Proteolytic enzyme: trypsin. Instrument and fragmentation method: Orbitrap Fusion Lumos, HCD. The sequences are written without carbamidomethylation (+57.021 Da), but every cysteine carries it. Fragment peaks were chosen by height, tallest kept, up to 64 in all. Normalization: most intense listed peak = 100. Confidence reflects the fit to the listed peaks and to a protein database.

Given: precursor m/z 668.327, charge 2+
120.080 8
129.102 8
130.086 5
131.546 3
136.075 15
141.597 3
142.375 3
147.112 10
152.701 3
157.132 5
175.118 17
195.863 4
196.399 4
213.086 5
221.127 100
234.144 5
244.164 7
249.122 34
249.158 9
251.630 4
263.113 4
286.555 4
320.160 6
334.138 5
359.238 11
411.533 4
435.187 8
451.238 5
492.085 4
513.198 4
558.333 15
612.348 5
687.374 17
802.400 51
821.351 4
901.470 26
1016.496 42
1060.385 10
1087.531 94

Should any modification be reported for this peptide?
No, none.

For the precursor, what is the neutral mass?
1334.639 Da, where the mass equals 2 times (m/z − 1.00728).

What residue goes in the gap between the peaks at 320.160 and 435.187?
The residue mass of aspartate (D) is 115.027, which matches the gap of 115.027.

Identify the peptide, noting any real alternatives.
TFADVDEAQALR (prob. 99%)

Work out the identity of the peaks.
Imm-F 120.080 | y1 175.118 | a2 221.127 | b2 249.122 | b3 320.160 | int FAD 334.138 | y3 359.238 | b4 435.187 | y8++ 451.238 | y5 558.333 | y6 687.374 | y7 802.400 | y8 901.470 | y9 1016.496 | y10 1087.531

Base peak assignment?
The peak at m/z 221.127 comes from a2, that is, the first 2 residues (TF), charge 1+, minus CO.

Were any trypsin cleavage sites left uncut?
There are none.